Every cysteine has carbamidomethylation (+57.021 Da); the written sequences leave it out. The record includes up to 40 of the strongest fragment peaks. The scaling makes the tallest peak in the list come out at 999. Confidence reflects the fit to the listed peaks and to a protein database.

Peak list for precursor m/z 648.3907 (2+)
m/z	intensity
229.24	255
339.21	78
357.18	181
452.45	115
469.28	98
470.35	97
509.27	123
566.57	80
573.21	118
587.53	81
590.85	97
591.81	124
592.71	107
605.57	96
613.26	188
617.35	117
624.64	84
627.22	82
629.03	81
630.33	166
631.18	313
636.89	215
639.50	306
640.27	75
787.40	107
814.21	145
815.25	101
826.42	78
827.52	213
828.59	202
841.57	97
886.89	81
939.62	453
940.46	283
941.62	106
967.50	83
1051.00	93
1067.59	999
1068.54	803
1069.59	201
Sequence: LAGLNPFLIQPL
Assignment confidence: confident
Mods: none
Chemical formula: C63H102N14O15
Theoretical neutral mass: 1294.7649 Da
Precursor error: +1.5 ppm
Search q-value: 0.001
Termini: one end was not made by the enzyme
Order not shown by the fragments: L1-N5, P6-L8, P11-L12
Labelled peaks: 229.24 = y2, 339.21 = y3-H2O, 357.18 = y3, 469.28 = b5, 470.35 = y4, 639.50 = p-H2O++, 826.42 = b8, 827.52 = y7, 939.62 = b9, 940.46 = b9 M+1, 1067.59 = b10, 1068.54 = b10 M+1

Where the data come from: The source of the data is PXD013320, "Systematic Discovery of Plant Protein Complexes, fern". Sample species: Ceratopteris richardii. Protease used: trypsin. MS/MS acquired on Orbitrap Fusion. Fragment tolerance: 0.5 m/z.